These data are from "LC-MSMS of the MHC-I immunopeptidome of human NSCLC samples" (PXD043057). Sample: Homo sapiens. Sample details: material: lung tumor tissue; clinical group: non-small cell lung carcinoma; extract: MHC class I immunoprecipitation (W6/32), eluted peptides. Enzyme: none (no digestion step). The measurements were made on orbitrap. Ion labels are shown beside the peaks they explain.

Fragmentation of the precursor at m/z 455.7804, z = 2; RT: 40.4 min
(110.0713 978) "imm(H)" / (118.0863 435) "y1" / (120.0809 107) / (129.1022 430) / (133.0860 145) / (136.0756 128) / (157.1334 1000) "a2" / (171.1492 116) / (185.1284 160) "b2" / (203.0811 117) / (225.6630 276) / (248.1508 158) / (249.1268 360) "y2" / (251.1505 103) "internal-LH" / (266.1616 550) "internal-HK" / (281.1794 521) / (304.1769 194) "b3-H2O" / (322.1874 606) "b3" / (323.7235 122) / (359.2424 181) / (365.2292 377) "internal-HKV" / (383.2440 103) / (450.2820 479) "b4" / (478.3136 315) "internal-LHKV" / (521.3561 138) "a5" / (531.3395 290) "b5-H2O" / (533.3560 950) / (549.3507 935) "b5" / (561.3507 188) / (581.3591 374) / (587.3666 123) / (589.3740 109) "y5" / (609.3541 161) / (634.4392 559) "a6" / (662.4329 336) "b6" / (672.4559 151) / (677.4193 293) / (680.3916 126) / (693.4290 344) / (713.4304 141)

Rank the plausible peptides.
ALHKVIMV, 0.99